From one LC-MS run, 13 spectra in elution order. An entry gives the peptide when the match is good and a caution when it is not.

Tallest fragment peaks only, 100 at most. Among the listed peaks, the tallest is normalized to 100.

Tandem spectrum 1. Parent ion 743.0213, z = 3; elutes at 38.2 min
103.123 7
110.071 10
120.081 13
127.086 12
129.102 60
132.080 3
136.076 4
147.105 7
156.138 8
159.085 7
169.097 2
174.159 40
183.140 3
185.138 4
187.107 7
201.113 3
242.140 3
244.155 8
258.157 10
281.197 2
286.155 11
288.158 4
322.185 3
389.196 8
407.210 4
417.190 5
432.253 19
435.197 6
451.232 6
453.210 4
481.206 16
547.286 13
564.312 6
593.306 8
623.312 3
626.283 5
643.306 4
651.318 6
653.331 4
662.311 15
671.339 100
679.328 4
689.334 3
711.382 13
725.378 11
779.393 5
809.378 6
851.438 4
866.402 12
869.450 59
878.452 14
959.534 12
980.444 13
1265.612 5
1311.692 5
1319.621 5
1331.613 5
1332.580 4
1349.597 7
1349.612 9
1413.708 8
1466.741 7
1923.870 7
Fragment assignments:
m/z 110.071: imm(H)
m/z 120.081: imm(F)
m/z 286.155: b2
m/z 432.253: y4
m/z 547.286: y5
m/z 662.311: y6
m/z 809.378: y7
m/z 866.402: y8
m/z 878.452: b8
m/z 980.444: y9
m/z 1332.580: y13-17
m/z 1349.612: y13
Leading candidate: VWVDLHGAPGSQNGFDN[Deamidated]SGLR, probability 90%
PTMs: deamidation on N17
Calculated mass: 2226.0454 Da

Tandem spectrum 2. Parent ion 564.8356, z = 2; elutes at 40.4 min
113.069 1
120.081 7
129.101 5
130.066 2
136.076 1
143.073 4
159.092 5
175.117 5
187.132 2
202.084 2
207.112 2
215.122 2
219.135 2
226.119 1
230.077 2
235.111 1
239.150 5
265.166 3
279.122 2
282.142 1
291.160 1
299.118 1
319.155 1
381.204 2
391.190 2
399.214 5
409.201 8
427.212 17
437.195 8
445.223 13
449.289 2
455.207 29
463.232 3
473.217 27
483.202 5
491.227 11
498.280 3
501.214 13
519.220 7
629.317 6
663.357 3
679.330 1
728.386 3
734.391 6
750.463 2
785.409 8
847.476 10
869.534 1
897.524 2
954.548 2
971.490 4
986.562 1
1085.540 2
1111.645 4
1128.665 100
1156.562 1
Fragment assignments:
m/z 120.081: imm(F)
m/z 175.117: y1
m/z 265.166: b2-17
m/z 449.289: b4-17
m/z 663.357: y6
m/z 734.391: y7
m/z 750.463: b7
m/z 847.476: y8
m/z 869.534: a8
m/z 897.524: b8
m/z 954.548: b9
m/z 986.562: y9-17
m/z 1128.665: p
Leading candidate: [Delta:H(2)C(2)]-VRIAINGFGR, probability 35%

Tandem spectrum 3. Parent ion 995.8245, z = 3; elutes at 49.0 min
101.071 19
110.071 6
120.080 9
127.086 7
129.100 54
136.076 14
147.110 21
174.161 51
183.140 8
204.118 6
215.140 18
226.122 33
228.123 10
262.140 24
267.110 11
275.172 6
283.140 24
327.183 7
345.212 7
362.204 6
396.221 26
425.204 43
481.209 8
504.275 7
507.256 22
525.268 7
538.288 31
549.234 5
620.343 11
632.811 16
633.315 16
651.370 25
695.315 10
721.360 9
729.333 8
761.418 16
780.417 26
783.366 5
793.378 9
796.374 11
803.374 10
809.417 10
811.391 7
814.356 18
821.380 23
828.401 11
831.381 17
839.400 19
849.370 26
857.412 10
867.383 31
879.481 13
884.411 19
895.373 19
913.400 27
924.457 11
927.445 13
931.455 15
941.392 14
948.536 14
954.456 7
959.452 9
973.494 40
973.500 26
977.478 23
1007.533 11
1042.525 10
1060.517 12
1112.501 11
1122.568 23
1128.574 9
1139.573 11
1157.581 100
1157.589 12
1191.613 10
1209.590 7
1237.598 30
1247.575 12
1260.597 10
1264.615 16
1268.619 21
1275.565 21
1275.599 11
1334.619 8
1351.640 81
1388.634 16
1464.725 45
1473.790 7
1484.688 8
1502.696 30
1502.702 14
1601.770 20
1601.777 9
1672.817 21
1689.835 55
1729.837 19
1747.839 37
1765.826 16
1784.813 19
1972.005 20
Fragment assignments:
m/z 101.071: imm(Q)
m/z 110.071: imm(H)
m/z 120.080: imm(F)
m/z 136.076: imm(Y)
m/z 147.110: y1
m/z 215.140: a2
m/z 275.172: y3
m/z 362.204: y4
m/z 504.275: y6
m/z 761.418: y9
m/z 954.456: b17-18(2+)
m/z 973.494: y11
m/z 1042.525: y12-18
m/z 1060.517: y12
m/z 1112.501: b10
m/z 1139.573: y13-18
m/z 1157.581: y13
m/z 1247.575: a11
m/z 1268.619: y14-17
m/z 1275.565: b11
m/z 1388.634: b12
m/z 1484.688: b13-18
m/z 1502.696: b13
m/z 1601.770: b14
Leading candidate: IEADFIGHNN[Deamidated]YINVVQPSPDGSLAASAGK, probability 25%; else IEADFIGHN[Deamidated]NYINVVQPSPDGSLAASAGK, probability 20%
The fragments leave the site open.

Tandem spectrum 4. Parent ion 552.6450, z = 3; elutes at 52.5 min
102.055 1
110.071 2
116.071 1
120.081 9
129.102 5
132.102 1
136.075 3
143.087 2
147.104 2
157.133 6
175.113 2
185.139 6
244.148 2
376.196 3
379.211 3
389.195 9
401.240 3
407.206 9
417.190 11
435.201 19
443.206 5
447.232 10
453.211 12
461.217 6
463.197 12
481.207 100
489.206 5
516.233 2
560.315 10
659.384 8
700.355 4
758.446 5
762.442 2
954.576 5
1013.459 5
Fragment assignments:
m/z 102.055: imm(E)
m/z 157.133: a2
m/z 376.196: y3
m/z 447.232: y4
m/z 516.233: b5
m/z 560.315: y5
m/z 659.384: y6
m/z 700.355: b7
m/z 758.446: y7
m/z 954.576: y9
Leading candidate: ALESDIAPVVVLASNR as its M+2 isotope, probability 90%
PTMs: none
Calculated mass: 1652.9097 Da

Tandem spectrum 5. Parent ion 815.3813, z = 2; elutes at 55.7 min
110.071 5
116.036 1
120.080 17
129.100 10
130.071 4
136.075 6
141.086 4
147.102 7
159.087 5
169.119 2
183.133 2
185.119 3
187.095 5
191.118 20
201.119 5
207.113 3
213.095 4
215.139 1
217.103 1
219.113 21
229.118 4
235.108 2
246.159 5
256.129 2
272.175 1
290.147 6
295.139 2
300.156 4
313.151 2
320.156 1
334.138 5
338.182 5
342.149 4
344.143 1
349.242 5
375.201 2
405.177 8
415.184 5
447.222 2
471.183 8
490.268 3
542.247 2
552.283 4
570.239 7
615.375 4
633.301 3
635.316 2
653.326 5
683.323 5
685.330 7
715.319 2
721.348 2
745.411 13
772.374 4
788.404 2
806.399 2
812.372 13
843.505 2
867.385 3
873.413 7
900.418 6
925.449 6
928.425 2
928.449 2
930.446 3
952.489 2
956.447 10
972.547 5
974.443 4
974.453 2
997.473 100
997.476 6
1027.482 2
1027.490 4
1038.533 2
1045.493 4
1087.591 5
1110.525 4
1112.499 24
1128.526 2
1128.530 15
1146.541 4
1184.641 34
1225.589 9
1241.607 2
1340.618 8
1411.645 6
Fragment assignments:
m/z 120.080: imm(F)
m/z 136.075: imm(Y)
m/z 191.118: a2
m/z 219.113: b2
m/z 229.118: int DL
m/z 246.159: y2
m/z 290.147: b3
m/z 295.139: int PSQ-18
m/z 300.156: int ADL
m/z 313.151: int PSQ
m/z 334.138: int FAD
m/z 344.143: int DLD
m/z 375.201: y3
m/z 405.177: b4
m/z 415.184: int ADLD
m/z 447.222: int FADL
m/z 685.330: y5
m/z 900.418: y7
m/z 997.473: y8
m/z 1112.499: y9
m/z 1225.589: y10
m/z 1340.618: y11
m/z 1411.645: y12
Leading candidate: AFADLDPSQYFEAR, probability 99%
PTMs: none
Calculated mass: 1628.7471 Da

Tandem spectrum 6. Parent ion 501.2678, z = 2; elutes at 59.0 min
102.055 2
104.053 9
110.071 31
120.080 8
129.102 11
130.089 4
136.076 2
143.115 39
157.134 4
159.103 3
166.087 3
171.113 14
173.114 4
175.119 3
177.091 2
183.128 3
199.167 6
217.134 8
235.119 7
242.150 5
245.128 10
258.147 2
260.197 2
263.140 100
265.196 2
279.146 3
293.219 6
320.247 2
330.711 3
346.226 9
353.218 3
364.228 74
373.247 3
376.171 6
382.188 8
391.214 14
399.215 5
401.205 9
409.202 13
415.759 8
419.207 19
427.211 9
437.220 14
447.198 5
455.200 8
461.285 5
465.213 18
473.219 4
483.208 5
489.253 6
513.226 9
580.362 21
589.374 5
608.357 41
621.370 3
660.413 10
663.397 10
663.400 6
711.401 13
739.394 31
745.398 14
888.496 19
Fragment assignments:
m/z 104.053: imm(M)
m/z 110.071: imm(H)
m/z 120.080: imm(F)
m/z 166.087: y1
m/z 235.119: int HP
m/z 245.128: y2-18
m/z 263.140: y2
m/z 346.226: b3-18
m/z 364.228: b3
m/z 376.171: y3-18
m/z 382.188: int HPF
m/z 461.285: b4
m/z 473.219: int PFMP
m/z 513.226: int HPFM
m/z 580.362: a5
m/z 608.357: b5
m/z 711.401: a6
m/z 739.394: b6
Leading candidate: LIHPFMPF, probability 95%
PTMs: none
Calculated mass: 1000.5204 Da

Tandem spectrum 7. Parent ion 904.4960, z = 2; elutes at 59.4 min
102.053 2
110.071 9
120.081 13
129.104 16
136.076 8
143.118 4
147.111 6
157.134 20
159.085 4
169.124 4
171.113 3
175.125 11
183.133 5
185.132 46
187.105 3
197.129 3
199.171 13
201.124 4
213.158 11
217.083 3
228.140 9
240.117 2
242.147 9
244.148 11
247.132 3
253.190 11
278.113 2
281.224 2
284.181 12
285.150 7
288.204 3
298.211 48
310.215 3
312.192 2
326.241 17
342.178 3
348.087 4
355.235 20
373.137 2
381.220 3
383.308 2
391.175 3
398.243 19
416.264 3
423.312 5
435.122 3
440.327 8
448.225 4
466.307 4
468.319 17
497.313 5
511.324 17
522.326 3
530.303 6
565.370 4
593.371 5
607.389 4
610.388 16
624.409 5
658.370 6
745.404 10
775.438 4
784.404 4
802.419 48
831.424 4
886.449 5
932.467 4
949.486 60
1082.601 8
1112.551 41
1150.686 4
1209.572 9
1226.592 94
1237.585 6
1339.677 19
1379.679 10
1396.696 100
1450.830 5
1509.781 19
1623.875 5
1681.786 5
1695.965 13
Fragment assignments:
m/z 120.081: imm(F)
m/z 136.076: imm(Y)
m/z 143.118: int IG-28
m/z 157.134: a2
m/z 171.113: int IG
m/z 185.132: b2
m/z 278.113: int NY
m/z 288.204: y2
m/z 298.211: b3
m/z 398.243: int IGIN
m/z 416.264: y3
m/z 440.327: a5
m/z 468.319: b5
m/z 530.303: y4
m/z 658.370: y5
m/z 745.404: y6
m/z 784.404: y7-18
m/z 802.419: y7
m/z 932.467: y8-17
m/z 949.486: y8
m/z 1112.551: y9
m/z 1209.572: y10-17
m/z 1226.592: y10
m/z 1339.677: y11
m/z 1379.679: y12-17
m/z 1396.696: y12
m/z 1509.781: y13
Leading candidate: ALLIGINYFGSQNQLR as its M+1 isotope, probability 99%
PTMs: none
Calculated mass: 1805.9788 Da

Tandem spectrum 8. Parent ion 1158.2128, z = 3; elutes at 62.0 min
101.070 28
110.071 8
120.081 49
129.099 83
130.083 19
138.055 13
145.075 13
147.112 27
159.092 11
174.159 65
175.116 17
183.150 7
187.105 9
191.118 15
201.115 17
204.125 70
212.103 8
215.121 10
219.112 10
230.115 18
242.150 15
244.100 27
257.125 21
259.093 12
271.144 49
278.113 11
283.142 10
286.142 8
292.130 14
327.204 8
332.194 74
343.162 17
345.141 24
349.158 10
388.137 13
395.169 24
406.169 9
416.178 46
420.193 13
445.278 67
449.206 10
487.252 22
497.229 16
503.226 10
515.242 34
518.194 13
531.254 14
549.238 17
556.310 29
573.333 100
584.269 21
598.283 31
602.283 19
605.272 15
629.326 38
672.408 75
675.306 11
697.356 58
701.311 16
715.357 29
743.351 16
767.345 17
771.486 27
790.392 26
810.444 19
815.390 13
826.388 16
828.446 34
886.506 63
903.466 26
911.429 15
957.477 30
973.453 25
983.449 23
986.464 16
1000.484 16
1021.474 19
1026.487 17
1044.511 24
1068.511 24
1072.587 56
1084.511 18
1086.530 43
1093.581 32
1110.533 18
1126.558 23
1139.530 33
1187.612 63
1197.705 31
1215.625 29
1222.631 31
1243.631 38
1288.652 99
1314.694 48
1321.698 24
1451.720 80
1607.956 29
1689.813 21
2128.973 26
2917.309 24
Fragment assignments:
m/z 101.070: imm(Q)
m/z 147.112: y1
m/z 159.092: imm(W)
m/z 187.105: y2-17
m/z 212.103: int TQ-18
m/z 230.115: int TQ
m/z 242.150: int QI
m/z 257.125: int QQ
m/z 259.093: int EE
m/z 278.113: int NY
m/z 283.142: b3-18
m/z 292.130: int YQ
m/z 327.204: int VVQ
m/z 332.194: y3
m/z 343.162: int QDV
m/z 345.141: int TQD
m/z 388.137: int EEE
m/z 416.178: b4
m/z 445.278: y4
m/z 487.252: a5
m/z 497.229: b5-18
m/z 515.242: b5
m/z 556.310: y5-17
m/z 573.333: y5
m/z 584.269: b6-18
m/z 602.283: b6
m/z 672.408: y6
m/z 697.356: b7-18
m/z 715.357: b7
m/z 771.486: y7
m/z 790.392: y13(2+)
m/z 810.444: b8-18
m/z 828.446: b8
m/z 886.506: y8
m/z 957.477: b9
m/z 1068.511: b10-18
m/z 1072.587: y9
m/z 1086.530: b10
m/z 1187.612: y10
m/z 1288.652: y11
m/z 1451.720: y12
m/z 1689.813: y14-18
Leading candidate: ATQDVSLIEEEEAANYQQYTDWDVVQIQGK as its M+2 isotope, probability 85%; else ATQDVSLIEEEEAAN[Deamidated]YQQYTDWDVVQIQGK as its M+1 isotope, probability 10%
Either deamidation, or the instrument picked a heavier isotope.
PTMs: none
Calculated mass: 3469.6161 Da

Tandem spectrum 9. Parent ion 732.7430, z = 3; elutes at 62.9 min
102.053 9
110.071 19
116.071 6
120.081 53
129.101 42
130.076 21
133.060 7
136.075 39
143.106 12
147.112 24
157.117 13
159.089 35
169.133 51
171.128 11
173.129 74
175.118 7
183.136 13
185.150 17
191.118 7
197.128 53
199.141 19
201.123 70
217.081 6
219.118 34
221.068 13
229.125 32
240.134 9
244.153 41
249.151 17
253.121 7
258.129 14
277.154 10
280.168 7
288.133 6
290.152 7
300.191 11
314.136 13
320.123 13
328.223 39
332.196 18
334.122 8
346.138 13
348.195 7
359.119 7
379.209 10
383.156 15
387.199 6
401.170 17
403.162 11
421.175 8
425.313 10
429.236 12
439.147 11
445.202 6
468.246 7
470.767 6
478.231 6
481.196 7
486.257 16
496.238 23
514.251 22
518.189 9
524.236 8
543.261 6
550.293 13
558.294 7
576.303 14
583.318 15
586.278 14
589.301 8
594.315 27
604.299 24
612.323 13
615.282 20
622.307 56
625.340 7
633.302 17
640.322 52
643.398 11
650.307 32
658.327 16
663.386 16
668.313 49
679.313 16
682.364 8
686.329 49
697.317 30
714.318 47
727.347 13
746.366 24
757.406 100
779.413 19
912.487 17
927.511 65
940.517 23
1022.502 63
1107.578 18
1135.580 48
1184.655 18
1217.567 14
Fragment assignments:
m/z 129.101: y1-18
m/z 147.112: y1
m/z 159.089: imm(W)
m/z 173.129: a2
m/z 201.123: b2
m/z 300.191: b3
m/z 314.136: int PTD
m/z 379.209: y7(2+)
m/z 429.236: b4
m/z 514.251: int PTDSI
m/z 757.406: y7
m/z 912.487: b8
m/z 927.511: y9
m/z 1184.655: y12
Leading candidate: TVVEPVTWVGTVGIPTDSIPK as its M+1 isotope, probability 70%

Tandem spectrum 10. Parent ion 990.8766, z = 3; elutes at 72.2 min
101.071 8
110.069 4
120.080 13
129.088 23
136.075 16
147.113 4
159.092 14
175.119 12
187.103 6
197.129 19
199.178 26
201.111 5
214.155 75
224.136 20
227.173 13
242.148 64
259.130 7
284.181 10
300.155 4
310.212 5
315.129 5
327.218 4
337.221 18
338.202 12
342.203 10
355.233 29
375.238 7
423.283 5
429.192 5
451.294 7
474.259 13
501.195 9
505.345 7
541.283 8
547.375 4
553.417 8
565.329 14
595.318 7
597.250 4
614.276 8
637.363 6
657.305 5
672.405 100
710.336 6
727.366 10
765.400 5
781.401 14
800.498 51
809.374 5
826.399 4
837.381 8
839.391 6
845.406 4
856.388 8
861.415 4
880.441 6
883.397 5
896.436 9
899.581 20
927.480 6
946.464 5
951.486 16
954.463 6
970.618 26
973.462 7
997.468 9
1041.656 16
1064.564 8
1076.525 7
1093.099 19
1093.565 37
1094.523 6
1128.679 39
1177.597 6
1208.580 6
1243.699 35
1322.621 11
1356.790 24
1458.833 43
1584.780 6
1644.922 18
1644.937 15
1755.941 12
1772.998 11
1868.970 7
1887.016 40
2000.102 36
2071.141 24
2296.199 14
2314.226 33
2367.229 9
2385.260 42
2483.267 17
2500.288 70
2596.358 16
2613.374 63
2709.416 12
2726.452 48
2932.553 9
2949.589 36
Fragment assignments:
m/z 101.071: a1
m/z 159.092: imm(W)
m/z 175.119: y1
m/z 199.178: int II-28
m/z 214.155: a2
m/z 224.136: b2-18
m/z 227.173: int II
m/z 242.148: b2
m/z 300.155: int IDA
m/z 337.221: b3-18
m/z 338.202: b3-17
m/z 342.203: int IID
m/z 355.233: b3
m/z 375.238: y3
m/z 451.294: b4-17
m/z 565.329: b5-18
m/z 637.363: b6-17
m/z 672.405: y6
m/z 765.400: b7-18
m/z 800.498: y7
m/z 899.581: y8
m/z 1093.099: y20(2+)
m/z 2296.199: b21
m/z 2314.226: y21
m/z 2367.229: y22-18
m/z 2385.260: y22
m/z 2483.267: y23-17
m/z 2500.288: y23
m/z 2596.358: y24-17
m/z 2613.374: y24
m/z 2709.416: y25-17
m/z 2726.452: y25
Leading candidate: QIIIDAESALNQWTLDSAVVKPSLSIR as its M+3 isotope, probability 90%
PTMs: none
Calculated mass: 2966.6077 Da

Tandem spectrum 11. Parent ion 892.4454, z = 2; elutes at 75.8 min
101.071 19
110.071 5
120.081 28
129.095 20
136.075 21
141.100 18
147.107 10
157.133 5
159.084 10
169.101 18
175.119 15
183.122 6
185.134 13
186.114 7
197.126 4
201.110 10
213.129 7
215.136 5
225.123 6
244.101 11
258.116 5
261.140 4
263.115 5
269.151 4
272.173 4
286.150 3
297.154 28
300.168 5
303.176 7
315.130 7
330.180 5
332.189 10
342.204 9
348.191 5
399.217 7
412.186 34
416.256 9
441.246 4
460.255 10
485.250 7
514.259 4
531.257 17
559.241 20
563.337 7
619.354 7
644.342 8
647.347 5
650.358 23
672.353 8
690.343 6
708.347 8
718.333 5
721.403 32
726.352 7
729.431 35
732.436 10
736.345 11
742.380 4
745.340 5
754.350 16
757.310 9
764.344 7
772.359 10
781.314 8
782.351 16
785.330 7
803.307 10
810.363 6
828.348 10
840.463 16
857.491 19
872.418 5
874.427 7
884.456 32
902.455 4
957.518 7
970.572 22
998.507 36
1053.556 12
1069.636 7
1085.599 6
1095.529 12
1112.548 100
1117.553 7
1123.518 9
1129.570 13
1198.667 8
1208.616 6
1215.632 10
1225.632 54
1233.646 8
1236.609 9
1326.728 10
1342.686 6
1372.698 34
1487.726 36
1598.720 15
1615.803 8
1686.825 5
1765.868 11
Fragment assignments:
m/z 101.071: imm(Q)
m/z 120.081: imm(F)
m/z 136.075: imm(Y)
m/z 141.100: a2
m/z 175.119: y1
m/z 286.150: y2-17
m/z 297.154: b3
m/z 303.176: y2
m/z 315.130: int AQD
m/z 330.180: int SFL-18
m/z 348.191: int SFL
m/z 412.186: b4
m/z 416.256: y3
m/z 531.257: a5
m/z 559.241: b5
m/z 563.337: y4
m/z 650.358: y5
m/z 721.403: y6
m/z 884.456: y7
m/z 998.507: y8
m/z 1095.529: y9-17
m/z 1112.548: y9
m/z 1208.616: y10-17
m/z 1225.632: y10
m/z 1372.698: y11
m/z 1487.726: y12
m/z 1615.803: y13
m/z 1686.825: y14
Leading candidate: PAQDFINNYASFLQR, probability 99%
PTMs: none
Calculated mass: 1782.8689 Da

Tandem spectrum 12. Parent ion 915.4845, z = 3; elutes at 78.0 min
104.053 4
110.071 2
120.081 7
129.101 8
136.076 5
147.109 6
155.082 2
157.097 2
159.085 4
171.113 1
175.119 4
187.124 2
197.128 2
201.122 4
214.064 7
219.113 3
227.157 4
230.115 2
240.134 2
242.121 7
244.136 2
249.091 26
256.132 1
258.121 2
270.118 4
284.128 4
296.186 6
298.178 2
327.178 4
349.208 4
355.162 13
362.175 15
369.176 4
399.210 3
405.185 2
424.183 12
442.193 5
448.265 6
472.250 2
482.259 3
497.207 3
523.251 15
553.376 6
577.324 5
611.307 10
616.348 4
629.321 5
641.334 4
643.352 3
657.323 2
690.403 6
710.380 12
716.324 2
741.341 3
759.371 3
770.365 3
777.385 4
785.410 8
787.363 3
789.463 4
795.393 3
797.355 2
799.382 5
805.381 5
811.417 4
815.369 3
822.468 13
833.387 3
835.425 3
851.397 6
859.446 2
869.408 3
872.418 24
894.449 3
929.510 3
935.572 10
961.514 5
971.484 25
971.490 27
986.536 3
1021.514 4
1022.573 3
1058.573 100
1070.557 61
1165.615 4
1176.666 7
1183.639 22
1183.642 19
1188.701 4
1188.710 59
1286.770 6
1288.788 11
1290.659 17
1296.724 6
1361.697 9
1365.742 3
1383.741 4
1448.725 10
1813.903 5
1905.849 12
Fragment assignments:
m/z 104.053: imm(M)
m/z 129.101: y1-18
m/z 155.082: int PG
m/z 201.122: int LS
m/z 249.091: b2
m/z 298.178: b3-64
m/z 349.208: y3
m/z 362.175: b3
m/z 369.176: int PGDV
m/z 482.259: int PGDVL
m/z 577.324: y5
m/z 611.307: int PGDVLE
m/z 657.323: b6
m/z 690.403: y6
m/z 789.463: y7
m/z 872.418: b8
m/z 961.514: y9
m/z 971.484: b9
m/z 1058.573: y10
m/z 1070.557: b10
m/z 1165.615: b11-18
m/z 1183.639: b11
m/z 1290.659: y12
m/z 1296.724: b12
m/z 1361.697: y13
m/z 1365.742: b13-18
m/z 1383.741: b13
m/z 1448.725: y14
Leading candidate: TM[Oxidation]LPPTSQVVLLSATMPGDVLEVTTK, probability 99%
PTMs: oxidation on M2
Calculated mass: 2743.4388 Da

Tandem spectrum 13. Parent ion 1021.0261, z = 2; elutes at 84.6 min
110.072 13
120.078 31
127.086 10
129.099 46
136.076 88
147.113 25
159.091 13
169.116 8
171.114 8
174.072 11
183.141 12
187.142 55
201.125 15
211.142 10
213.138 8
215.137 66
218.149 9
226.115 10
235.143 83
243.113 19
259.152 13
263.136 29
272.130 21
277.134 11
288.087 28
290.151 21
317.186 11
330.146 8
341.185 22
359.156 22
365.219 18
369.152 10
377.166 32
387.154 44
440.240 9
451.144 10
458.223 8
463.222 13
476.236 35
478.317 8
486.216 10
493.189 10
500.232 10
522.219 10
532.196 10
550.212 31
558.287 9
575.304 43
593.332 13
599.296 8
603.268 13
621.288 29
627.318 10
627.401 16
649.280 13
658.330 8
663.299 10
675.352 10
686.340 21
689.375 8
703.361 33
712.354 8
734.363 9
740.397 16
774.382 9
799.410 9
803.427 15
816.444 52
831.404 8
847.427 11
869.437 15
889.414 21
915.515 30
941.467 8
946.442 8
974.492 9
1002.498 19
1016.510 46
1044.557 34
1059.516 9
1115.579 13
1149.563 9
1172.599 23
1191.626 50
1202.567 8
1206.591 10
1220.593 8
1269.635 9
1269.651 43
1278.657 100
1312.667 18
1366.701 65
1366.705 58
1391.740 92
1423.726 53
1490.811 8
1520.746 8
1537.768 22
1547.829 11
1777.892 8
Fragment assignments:
m/z 120.078: imm(F)
m/z 147.113: y1
m/z 159.091: imm(W)
m/z 187.142: a2
m/z 201.125: y2-17
m/z 215.137: b2
m/z 218.149: y2
m/z 365.219: y3
m/z 558.287: y9(2+)
m/z 593.332: y5
m/z 658.330: b6-17
m/z 675.352: b6
m/z 703.361: y13-18(2+)
m/z 712.354: y13(2+)
m/z 740.397: y6
m/z 869.437: b8
m/z 1016.510: y8
m/z 1115.579: y9
m/z 1172.599: b11
m/z 1269.651: y11
m/z 1366.705: y12
m/z 1423.726: y13
m/z 1520.746: y14-17
m/z 1537.768: y14
Leading candidate: TIVW[Trp->Kynurenin]NGPPGVFEFDIFAK, probability 90%
PTMs: oxidation to kynurenine on W4
Calculated mass: 2040.0357 Da

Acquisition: The proteins were cleaved with trypsin.